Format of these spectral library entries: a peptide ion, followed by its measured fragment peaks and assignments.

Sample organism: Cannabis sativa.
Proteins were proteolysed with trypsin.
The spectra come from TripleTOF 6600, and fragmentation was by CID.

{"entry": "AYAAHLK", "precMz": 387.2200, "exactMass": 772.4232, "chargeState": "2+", "peak_list": [[104.051, 5], [110.071, 18, "immonium H"], [129.103, 6, "y1-H2O"], [136.076, 37, "immonium Y"], [138.069, 2], [144.078, 3], [147.113, 12, "y1"], [157.100, 2], [157.133, 4], [175.114, 3], [183.148, 11], [185.129, 4], [207.112, 52, "a2"], [209.103, 2, "internal AH"], [211.142, 4], [223.154, 3, "internal HL-CO"], [226.155, 3], [231.874, 3], [232.140, 8], [235.106, 15, "b2"], [236.113, 3], [239.114, 3], [244.165, 3], [251.148, 3, "internal HL"], [257.141, 3], [258.148, 3], [260.198, 15, "y2"], [272.904, 3], [280.143, 11], [285.133, 5], [306.142, 3, "b3"], [327.868, 4], [332.195, 3], [351.701, 5, "y6++"], [378.216, 3, "p-H2O++"], [393.219, 5], [395.204, 17], [397.261, 3, "y3"], [435.238, 4], [448.211, 6], [468.287, 8, "y4"], [472.251, 6], [479.231, 3], [503.296, 4], [504.291, 3], [514.205, 21], [526.242, 26], [528.296, 2], [536.249, 26], [539.329, 100, "y5"], [544.261, 2], [563.243, 22], [563.282, 3], [571.327, 5], [573.312, 2], [588.338, 3], [589.331, 18], [627.295, 3], [635.313, 12], [661.322, 7], [674.350, 3], [676.326, 16], [702.387, 11, "y6"], [702.418, 3]]}
Confidence: 99%

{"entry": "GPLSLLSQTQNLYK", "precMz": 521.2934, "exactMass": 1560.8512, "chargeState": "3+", "peak_list": [[101.070, 11, "immonium Q"], [120.082, 19], [127.087, 38, "a2"], [129.103, 16, "y1-H2O"], [130.088, 8, "y1-NH3"], [136.072, 14], [136.079, 8, "immonium Y"], [147.114, 35, "y1"], [152.060, 14], [155.081, 41, "b2"], [156.080, 8], [173.130, 24], [175.119, 14], [201.122, 19, "internal LS"], [202.108, 11], [212.103, 11], [213.159, 8], [216.098, 19, "internal SQ"], [240.164, 8], [268.170, 19, "b3"], [298.160, 14], [298.175, 8, "internal PLS"], [310.176, 46, "y2"], [314.199, 11], [319.117, 11], [320.157, 8], [320.175, 8], [337.199, 8], [344.158, 14, "internal TQN"], [353.223, 14], [389.725, 8], [406.209, 8], [423.278, 11], [440.285, 11, "a5"], [450.280, 19, "b5-H2O"], [457.243, 14, "internal TQNL"], [468.280, 16, "b5"], [472.214, 8, "internal QTQN"], [473.737, 11], [482.251, 11, "y8-H2O++"], [483.237, 8], [501.270, 8], [509.957, 8], [515.299, 16], [515.617, 11, "p-NH3+++"], [519.300, 8], [537.301, 22, "y4"], [537.331, 8], [539.250, 8], [563.368, 16], [581.368, 19, "b6"], [648.345, 16, "y5-NH3"], [665.358, 43, "y5"], [668.398, 14, "b7"], [695.891, 11, "y12-NH3++"], [766.403, 100, "y6"], [766.432, 35], [877.429, 22, "y7-NH3"], [877.490, 11], [894.454, 19, "y7"], [963.456, 11], [963.486, 19, "y8-H2O"], [964.473, 11, "y8-NH3"], [981.510, 14, "y8"]]}
Confidence: 99%

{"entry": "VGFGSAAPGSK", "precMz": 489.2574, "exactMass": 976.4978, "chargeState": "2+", "peak_list": [[110.070, 4], [120.081, 74, "immonium F"], [121.081, 2], [129.101, 15, "a2"], [130.085, 2, "y1-NH3"], [147.114, 2, "y1"], [155.084, 2], [155.116, 4], [157.096, 10, "b2"], [159.080, 3], [175.119, 5], [177.102, 9, "internal GF-CO"], [183.150, 4], [201.119, 2], [205.098, 11, "internal GF"], [208.086, 2], [211.142, 5], [214.115, 4], [216.099, 3, "internal GSA"], [216.136, 2, "y2-H2O"], [224.103, 2], [226.154, 2], [244.167, 4], [259.134, 3], [287.137, 3], [288.187, 3], [291.169, 3, "y3"], [292.124, 3], [304.160, 6, "b3"], [361.184, 4, "b4"], [363.785, 6], [388.218, 64, "y4"], [402.207, 6, "y9-H2O++"], [408.783, 5], [411.210, 10, "y9++"], [413.662, 3], [414.165, 4], [417.222, 29], [417.718, 3], [430.715, 3, "y10-H2O++"], [441.242, 4, "y5-H2O"], [447.225, 4], [448.219, 4, "b5"], [453.784, 10], [459.246, 10], [459.266, 8], [460.256, 3], [480.242, 4, "p-H2O++"], [491.227, 3], [530.288, 17, "y6"], [599.317, 4, "y7-H2O"], [617.324, 30, "y7"], [623.284, 9], [623.312, 7], [633.777, 3], [656.356, 4], [674.343, 100, "y8"], [675.335, 7], [676.278, 7], [676.786, 7], [736.389, 4], [821.412, 26, "y9"], [878.431, 65, "y10"], [879.480, 3]]}
Confidence: 99%

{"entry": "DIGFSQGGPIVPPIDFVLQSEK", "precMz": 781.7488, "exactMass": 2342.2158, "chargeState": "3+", "peak_list": [[120.080, 7, "immonium F"], [126.054, 2], [129.101, 3, "y1-H2O"], [130.086, 3, "y1-NH3"], [147.111, 4, "y1"], [183.148, 11, "internal PI-CO"], [195.111, 2, "internal PP"], [201.122, 15, "a2"], [211.143, 4, "internal PI"], [216.097, 2, "internal SQ"], [229.117, 7, "b2"], [276.154, 2, "y2"], [286.138, 5, "b3"], [297.191, 3], [308.196, 4, "internal PPI"], [325.185, 2, "internal GGPI"], [326.170, 6, "internal PID"], [362.168, 3, "internal DFV"], [363.186, 8, "y3"], [405.211, 2, "a4"], [408.220, 3], [423.220, 12, "internal PPID"], [424.255, 2], [425.242, 3], [433.204, 3, "b4"], [436.217, 2], [473.233, 5, "y4-H2O"], [474.219, 3, "y4-NH3"], [491.244, 5, "y4"], [512.282, 2], [540.271, 2], [542.292, 2], [570.287, 6, "internal PPIDF"], [572.303, 3, "internal PIDFV"], [588.315, 10, "y10++"], [604.326, 11, "y5"], [630.289, 2, "b6-H2O"], [631.274, 2, "b6-NH3"], [636.842, 100, "y11++"], [639.339, 2], [641.360, 3], [648.296, 2, "b6"], [669.353, 10, "internal PPIDFV"], [685.385, 2, "y6-H2O"], [703.398, 5, "y6"], [705.316, 3, "b7"], [716.364, 2], [744.341, 7], [745.312, 2, "b8-NH3"], [762.337, 10, "b8"], [843.432, 3], [850.460, 10, "y7"], [859.390, 3, "b9"], [910.502, 5], [944.479, 3, "a10"], [954.459, 5, "b10-H2O"], [965.488, 16, "y8"], [972.474, 11, "b10"], [1053.526, 3, "b11-H2O"], [1071.541, 9, "b11"], [1078.575, 7, "y9"], [1126.565, 3], [1175.623, 26, "y10"], [1272.674, 39, "y11"]]}
Confidence: 99%

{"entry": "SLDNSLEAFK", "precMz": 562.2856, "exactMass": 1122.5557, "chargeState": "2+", "peak_list": [[110.073, 1], [120.080, 3, "immonium F"], [128.107, 2], [129.103, 3, "y1-H2O"], [130.086, 2, "y1-NH3"], [136.075, 2], [147.113, 6, "y1"], [173.128, 100, "a2"], [174.134, 1], [201.123, 24, "b2"], [202.085, 2], [229.116, 2, "internal LD"], [230.077, 2, "internal DN"], [243.134, 1, "internal LE"], [294.180, 7, "y2"], [299.098, 3, "internal DNS-H2O"], [314.176, 2], [316.149, 4, "b3"], [317.110, 2, "internal DNS"], [330.154, 1], [365.216, 12, "y3"], [385.169, 2], [401.205, 1], [402.199, 1, "a4"], [412.188, 2, "b4-H2O"], [430.188, 1, "b4"], [444.211, 1, "internal NSLE"], [476.254, 3, "y4-H2O"], [494.263, 11, "y4"], [499.213, 1, "b5-H2O"], [548.281, 1], [607.344, 10, "y5"], [613.247, 1], [630.270, 4], [694.375, 13, "y6"], [791.383, 2, "y7-NH3"], [808.413, 21, "y7"], [808.460, 1], [905.427, 4, "y8-H2O"], [906.416, 8, "y8-NH3"], [923.446, 93, "y8"], [934.419, 2], [975.429, 1], [993.451, 1]]}
Confidence: 99%